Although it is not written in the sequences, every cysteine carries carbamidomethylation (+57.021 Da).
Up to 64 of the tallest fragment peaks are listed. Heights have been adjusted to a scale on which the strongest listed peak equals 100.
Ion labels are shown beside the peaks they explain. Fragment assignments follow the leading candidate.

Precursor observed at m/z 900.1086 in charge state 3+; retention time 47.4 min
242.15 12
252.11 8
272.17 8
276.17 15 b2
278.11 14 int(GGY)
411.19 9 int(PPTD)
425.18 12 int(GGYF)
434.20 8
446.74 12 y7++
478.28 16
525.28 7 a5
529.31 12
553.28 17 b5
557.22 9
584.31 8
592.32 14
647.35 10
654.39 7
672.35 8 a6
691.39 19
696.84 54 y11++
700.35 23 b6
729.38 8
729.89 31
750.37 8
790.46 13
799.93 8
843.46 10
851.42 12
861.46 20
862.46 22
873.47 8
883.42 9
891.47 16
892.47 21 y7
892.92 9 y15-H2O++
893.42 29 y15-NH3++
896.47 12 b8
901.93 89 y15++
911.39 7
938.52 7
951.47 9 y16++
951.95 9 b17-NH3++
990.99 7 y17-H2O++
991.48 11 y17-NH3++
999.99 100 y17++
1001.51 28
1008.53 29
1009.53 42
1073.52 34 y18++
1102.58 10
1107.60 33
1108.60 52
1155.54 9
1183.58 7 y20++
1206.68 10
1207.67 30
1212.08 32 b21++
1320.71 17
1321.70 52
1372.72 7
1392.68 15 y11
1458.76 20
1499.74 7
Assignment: FKGGYFPVPPTDHFTDLRSEMTR
Probability correct: 0.90
Theoretical neutral mass: 2697.3010 Da | Precursor mass error: +1.1 ppm | Share of listed intensity explained: 46% | Cleavages seen: 9 of 22 | Protein: Glutamine synthetase (glnA, Q0RFE4) | Residues: 178-200 | Neutral mass: 2697.304 Da | Residues whose order the peaks leave open: F1-K2, G4-Y5, P9-D12, H13-D16, L17-M21, T22-R23
Likely interfering peptide: IGAVHNVVFGGFAPSAVR (2+), giving 242.15 (b3), 478.28 (b5), 529.31 (y5), 592.32 (b6), 691.39 (b7), 790.46 (b8), 861.46 (y9), 1008.53 (y10), 1107.60 (y11), 1320.71 (y13)

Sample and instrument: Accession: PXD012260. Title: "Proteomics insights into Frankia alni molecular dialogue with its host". The sample originates from Frankia alni ACN14a. Sample details: strain: ACN14a. Digestion protease: trypsin. Data were collected on Q Exactive.